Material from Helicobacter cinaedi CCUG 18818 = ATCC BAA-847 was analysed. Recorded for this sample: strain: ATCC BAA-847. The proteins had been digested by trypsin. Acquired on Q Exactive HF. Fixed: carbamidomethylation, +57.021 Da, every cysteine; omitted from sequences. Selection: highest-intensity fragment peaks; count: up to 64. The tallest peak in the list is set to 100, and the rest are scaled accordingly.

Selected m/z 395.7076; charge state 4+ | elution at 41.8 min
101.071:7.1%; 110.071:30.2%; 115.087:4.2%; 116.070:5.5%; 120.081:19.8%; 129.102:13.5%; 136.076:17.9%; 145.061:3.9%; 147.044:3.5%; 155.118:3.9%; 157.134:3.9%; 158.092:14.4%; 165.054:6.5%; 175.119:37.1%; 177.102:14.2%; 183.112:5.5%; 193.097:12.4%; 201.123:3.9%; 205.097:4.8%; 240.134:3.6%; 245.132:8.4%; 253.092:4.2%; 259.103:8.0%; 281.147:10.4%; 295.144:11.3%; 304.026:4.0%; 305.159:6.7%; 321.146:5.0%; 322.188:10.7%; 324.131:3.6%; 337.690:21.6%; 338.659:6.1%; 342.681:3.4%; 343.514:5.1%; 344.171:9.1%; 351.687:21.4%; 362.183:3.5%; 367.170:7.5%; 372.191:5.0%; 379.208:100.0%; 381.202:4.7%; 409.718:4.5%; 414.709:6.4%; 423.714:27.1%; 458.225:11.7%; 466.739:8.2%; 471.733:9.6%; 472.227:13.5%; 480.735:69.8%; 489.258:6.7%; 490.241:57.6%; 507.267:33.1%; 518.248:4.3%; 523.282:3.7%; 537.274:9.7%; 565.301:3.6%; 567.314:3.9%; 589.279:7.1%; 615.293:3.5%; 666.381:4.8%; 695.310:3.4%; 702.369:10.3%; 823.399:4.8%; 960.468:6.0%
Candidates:
#1 HKDHALSGNLQGFR	very strong
Elemental formula: C68H106N24O20; Precursor error: -0.1 ppm; Intensity explained: 73%; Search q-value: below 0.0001; Source protein: Addiction module toxin (HCBAA847_1928, A0AAI8QGY2); Position in protein: 42-55; Precursor neutral mass: 1578.801 Da
Fragment annotation: 101.071: Q immonium, 110.071: H immonium, 120.081: F immonium, 145.061: internal-SG, 158.092: y1-NH3, 175.119: y1, 177.102: internal-GF-CO, 183.112: internal-LS-H2O, 201.123: internal-LS, 205.097: internal-GF, 253.092: internal-DH, 259.103: internal-SGN, 295.144: b5++, 305.159: y2-NH3, 322.188: y2, 324.131: internal-DHA, 342.681: b6-H2O++, 351.687: b6++, 362.183: y3-NH3, 379.208: y3, 414.709: b8-H2O++, 423.714: b8++, 471.733: b9-H2O++, 472.227: b9-NH3++, 480.735: b9++, 489.258: y4-H2O, 490.241: y4-NH3, 507.267: y4, 518.248: b4, 537.274: b10++, 589.279: b5, 702.369: b6, 960.468: b9